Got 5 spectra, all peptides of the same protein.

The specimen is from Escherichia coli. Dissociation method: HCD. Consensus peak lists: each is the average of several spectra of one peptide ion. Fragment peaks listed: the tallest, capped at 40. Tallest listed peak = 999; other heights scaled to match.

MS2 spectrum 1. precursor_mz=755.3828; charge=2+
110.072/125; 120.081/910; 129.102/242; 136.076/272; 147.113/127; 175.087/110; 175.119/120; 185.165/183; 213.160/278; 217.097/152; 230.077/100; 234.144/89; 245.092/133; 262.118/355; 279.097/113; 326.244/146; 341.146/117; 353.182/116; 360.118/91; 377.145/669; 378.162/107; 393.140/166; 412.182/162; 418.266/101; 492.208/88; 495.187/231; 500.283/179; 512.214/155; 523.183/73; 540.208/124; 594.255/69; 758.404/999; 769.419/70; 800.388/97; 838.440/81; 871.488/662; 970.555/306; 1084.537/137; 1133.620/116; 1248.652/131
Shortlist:
1. FNDYVLPNEALSK: very strong, 99%
Identified fragments: y1 at 147.113 | y2 at 234.144 | y4 at 418.266 | y7 at 758.404 | y8 at 871.488 | y9 at 970.555 | y10 at 1133.620 | y11 at 1248.652 | b2 at 262.118 | b3 at 377.145 | b4 at 540.208 | y1-H2O at 129.102 | b2-NH3 at 245.092 | b3-NH3 at 360.118 | b4-NH3 at 523.183 | a4 at 512.214 | int. VL-CO at 185.165 | int. VL at 213.160 | int. ND at 230.077 | int. DY at 279.097 | int. PNE at 341.146 | int. DYV at 378.162 | int. NDY at 393.140 | int. PNEA at 412.182 | int. NDYV at 492.208 | immonium F at 120.081 | immonium Y at 136.076

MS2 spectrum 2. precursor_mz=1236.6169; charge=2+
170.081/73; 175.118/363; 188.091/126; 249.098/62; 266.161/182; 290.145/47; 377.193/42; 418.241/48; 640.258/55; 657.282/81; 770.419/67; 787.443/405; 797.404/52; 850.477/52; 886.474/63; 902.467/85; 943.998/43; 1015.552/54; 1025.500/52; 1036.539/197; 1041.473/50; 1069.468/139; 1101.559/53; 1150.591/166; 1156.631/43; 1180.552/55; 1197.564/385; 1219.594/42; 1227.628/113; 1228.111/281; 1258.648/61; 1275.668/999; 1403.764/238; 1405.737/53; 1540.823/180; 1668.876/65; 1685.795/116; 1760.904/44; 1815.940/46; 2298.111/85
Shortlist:
1. GDIDANAFQHKPYLDQQLKDR: very strong, 99%
Identified fragments: y1 at 175.118 | y2 at 290.145 | y3 at 418.241 | y6 at 787.443 | y7 at 902.467 | y8 at 1015.552 | y10 at 1275.668 | y11 at 1403.764 | y12 at 1540.823 | y13 at 1668.876 | y14 at 1815.940 | y15^2+ at 943.998 | y17^2+ at 1036.539 | y19^2+ at 1150.591 | b7 at 657.282 | b10 at 1069.468 | b11 at 1197.564 | b15 at 1685.795 | b20 at 2298.111 | y6-NH3 at 770.419 | y10-NH3 at 1258.648 | b7-NH3 at 640.258 | a10 at 1041.473 | p-NH3^2+ at 1228.111 | int. HK at 266.161

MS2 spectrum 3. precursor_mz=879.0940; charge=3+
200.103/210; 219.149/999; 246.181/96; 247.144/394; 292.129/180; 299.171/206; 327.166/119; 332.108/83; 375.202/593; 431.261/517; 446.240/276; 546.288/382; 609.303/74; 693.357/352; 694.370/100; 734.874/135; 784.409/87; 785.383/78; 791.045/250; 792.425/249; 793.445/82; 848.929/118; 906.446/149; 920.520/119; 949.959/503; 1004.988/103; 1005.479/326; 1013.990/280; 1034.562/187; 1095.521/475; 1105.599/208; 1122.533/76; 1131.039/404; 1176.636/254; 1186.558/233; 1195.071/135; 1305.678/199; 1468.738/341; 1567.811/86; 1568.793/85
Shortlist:
1. FVQAYQSDEVYEAANKVFN(+0.98)GGAVK: very strong, 99%
Identified fragments: y2 at 246.181 | y5 at 431.261 | y6 at 546.288 | y7 at 693.357 | y8 at 792.425 | y9 at 920.520 | y10 at 1034.562 | y11 at 1105.599 | y12 at 1176.636 | y13 at 1305.678 | y14 at 1468.738 | y14^2+ at 734.874 | y15 at 1567.811 | y15^2+ at 784.409 | y16^2+ at 848.929 | y17^2+ at 906.446 | y18^2+ at 949.959 | y19^2+ at 1013.990 | y20^2+ at 1095.521 | y21^2+ at 1131.039 | y22^2+ at 1195.071 | b2 at 247.144 | b3 at 375.202 | b4 at 446.240 | b5 at 609.303 | y19-H2O^2+ at 1004.988 | y19-NH3^2+ at 1005.479 | a2 at 219.149 | int. QA at 200.103 | int. YQ at 292.129 | int. VQA at 299.171 | int. SDE at 332.108 | y7 isotope at 694.370 | y15 isotope at 1568.793

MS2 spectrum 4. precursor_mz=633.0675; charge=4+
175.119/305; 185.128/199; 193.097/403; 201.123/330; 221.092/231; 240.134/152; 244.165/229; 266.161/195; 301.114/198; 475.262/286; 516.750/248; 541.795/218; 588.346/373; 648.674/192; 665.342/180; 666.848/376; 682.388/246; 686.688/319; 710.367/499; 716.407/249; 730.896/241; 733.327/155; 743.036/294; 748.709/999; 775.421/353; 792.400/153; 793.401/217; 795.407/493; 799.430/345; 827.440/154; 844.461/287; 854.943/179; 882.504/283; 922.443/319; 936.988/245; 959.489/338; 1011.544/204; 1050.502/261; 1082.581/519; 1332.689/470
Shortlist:
1. GDIDANAFQHKPYLDQQLKDRG: very strong, 99%
Identified fragments: y4 at 475.262 | y5 at 588.346 | y6 at 716.407 | y7 at 844.461 | y8 at 959.489 | y11 at 1332.689 | y11^2+ at 666.848 | y12^2+ at 730.896 | y13^2+ at 799.430 | y15^2+ at 936.988 | y16^3+ at 648.674 | y17^3+ at 686.688 | y18^3+ at 710.367 | y19^3+ at 748.709 | y7-NH3 at 827.440 | y14-NH3^2+ at 854.943 | int. HK at 266.161 | int. DAN at 301.114

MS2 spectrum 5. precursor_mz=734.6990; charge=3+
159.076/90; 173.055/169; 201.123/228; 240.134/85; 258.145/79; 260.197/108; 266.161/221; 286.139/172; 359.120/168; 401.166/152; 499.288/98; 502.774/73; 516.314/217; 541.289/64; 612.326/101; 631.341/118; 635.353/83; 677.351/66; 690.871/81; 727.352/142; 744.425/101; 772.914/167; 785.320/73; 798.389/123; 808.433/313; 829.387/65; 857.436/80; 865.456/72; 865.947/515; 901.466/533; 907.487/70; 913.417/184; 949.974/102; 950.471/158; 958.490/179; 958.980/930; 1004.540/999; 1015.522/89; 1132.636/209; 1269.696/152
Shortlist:
1. GDIDAN(+0.98)AFQHKPYLDQQLK: very strong, 99%
Identified fragments: y2 at 260.197 | y4 at 516.314 | y5 at 631.341 | y6 at 744.425 | y7 at 907.487 | y8 at 1004.540 | y8^2+ at 502.774 | y9 at 1132.636 | y10 at 1269.696 | y10^2+ at 635.353 | y12^2+ at 772.914 | y13^2+ at 808.433 | y14^2+ at 865.947 | y15^2+ at 901.466 | y16^2+ at 958.980 | y17^2+ at 1015.522 | y17^3+ at 677.351 | b2 at 173.055 | b3 at 286.139 | b4 at 401.166 | y4-NH3 at 499.288 | y11-NH3^2+ at 690.871 | y14-NH3^2+ at 857.436 | y16-H2O^2+ at 949.974 | y16-NH3^2+ at 950.471 | a3 at 258.145 | int. HK at 266.161 | int. FQHK at 541.289

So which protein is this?
D-methionine-binding lipoprotein MetQ (metQ, P28635).

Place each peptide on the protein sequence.
FNDYVLPNEALSK (66-78), GDIDANAFQHKPYLDQQLK (79-97), GDIDANAFQHKPYLDQQLKDR (79-99), GDIDANAFQHKPYLDQQLKDRG (79-100), FVQAYQSDEVYEAANKVFNGGAVK (246-269).

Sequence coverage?
The peptides cover 59 of the 271 residues, i.e. 22%.